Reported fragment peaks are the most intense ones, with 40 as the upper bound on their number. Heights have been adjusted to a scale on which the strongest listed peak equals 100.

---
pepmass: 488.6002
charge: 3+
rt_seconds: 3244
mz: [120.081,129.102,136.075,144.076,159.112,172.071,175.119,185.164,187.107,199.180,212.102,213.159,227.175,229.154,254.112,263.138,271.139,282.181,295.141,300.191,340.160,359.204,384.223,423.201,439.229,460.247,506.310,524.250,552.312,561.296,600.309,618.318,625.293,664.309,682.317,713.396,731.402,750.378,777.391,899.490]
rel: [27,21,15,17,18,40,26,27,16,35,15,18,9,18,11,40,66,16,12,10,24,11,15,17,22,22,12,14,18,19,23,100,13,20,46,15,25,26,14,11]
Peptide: NGVLVSVLGTTTM(+15.99)R [high, 99%]
PTMs: oxidation on M13
Formula: C61H110N18O21S
Theoretical neutral mass: 1462.7814 Da
Mass error: -1.8 ppm
Share of listed intensity explained: 60%
Bonds covered: 8 of 13
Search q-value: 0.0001
Order not shown by the fragments: N1-G2, V5-L8, T12-M13
Peak annotations:
| m/z | ion |
|---|---|
| 144.076 | a2 |
| 172.071 | b2 |
| 175.119 | y1 |
| 212.102 | y3++ |
| 254.112 | b3-NH3 |
| 271.139 | b3 |
| 282.181 | internal LVS-H2O |
| 300.191 | internal LVS |
| 359.204 | y3-CH4SO |
| 384.223 | b4 |
| 423.201 | y3 |
| 439.229 | y8-NH3++ |
| 460.247 | y4-CH4SO |
| 524.250 | y4 |
| 552.312 | b6-H2O |
| 561.296 | y5-CH4SO |
| 618.318 | y6-CH4SO |
| 625.293 | y5 |
| 664.309 | y6-H2O |
| 682.317 | y6 |
| 731.402 | y7-CH4SO |
| 777.391 | y7-H2O |

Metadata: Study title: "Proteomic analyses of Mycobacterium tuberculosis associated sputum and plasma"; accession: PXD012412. The study's record names Mycobacterium tuberculosis and Homo sapiens. Sample details: extract: FASP tryptic digest. Enzyme: trypsin. Acquisition: HCD on Q Exactive.